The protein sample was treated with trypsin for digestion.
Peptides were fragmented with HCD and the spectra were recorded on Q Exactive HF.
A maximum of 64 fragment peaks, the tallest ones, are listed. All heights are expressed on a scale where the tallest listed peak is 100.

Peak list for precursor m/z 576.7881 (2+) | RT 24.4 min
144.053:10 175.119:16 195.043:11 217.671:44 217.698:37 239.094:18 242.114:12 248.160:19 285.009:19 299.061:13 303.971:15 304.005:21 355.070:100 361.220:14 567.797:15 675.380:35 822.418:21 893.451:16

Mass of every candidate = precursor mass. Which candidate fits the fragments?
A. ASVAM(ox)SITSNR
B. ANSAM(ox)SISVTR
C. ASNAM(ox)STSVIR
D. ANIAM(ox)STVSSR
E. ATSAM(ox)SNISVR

Option E: ATSAM(ox)SNISVR. b and y ions matched to peaks: 1 for A, 1 for B, 1 for C, 1 for D and 5 for E.

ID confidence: firm
Peak assignments: 675.380 -> y6 | 822.418 -> y7 | 893.451 -> y8 | 175.119 -> y1 | 361.220 -> y3 | 242.114 -> b3-H2O